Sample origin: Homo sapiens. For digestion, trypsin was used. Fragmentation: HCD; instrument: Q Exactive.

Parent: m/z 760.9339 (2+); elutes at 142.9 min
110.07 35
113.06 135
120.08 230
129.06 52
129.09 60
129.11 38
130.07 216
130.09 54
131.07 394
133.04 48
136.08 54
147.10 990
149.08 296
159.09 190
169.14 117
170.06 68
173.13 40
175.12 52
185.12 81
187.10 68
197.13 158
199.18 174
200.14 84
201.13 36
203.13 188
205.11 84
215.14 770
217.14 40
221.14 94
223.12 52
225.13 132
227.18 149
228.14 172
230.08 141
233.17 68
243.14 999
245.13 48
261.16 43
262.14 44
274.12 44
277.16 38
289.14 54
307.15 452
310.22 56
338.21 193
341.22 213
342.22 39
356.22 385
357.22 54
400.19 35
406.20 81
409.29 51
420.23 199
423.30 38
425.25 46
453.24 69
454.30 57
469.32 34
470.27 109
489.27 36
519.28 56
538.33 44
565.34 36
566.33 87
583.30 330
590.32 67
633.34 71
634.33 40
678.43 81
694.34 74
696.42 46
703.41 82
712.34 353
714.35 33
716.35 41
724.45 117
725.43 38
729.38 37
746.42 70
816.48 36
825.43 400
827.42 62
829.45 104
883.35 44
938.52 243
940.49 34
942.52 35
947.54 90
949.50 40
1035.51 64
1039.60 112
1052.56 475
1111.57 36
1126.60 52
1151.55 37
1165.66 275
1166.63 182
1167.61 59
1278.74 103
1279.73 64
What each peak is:
307.15: y2
420.23: y3
583.30: y4
712.34: y5
825.43: y6
938.52: y7
1052.56: y8
243.14: b2
356.22: b3
129.11: y1-H2O
130.09: y1-NH3
289.14: y2-H2O
694.34: y5-H2O
225.13: b2-H2O
338.21: b3-H2O
565.34: b5-H2O
566.33: b5-NH3
678.43: b6-H2O
215.14: a2
341.22: int LLN
406.20: int IEY
470.27: int NLIE
519.28: int LIEY
133.04: imm C(cam)
136.08: imm Y
Candidate: ELLLNLIEYLC[+57.0215]K
Reliability: 99%
Theoretical neutral mass: 1519.8320 Da | Precursor error: +14.0 ppm | Matched intensity: 45% | Taxon: Homo sapiens | Measured neutral mass: 1519.853 Da | Residues whose order the peaks leave open: E1-L2, C11-K12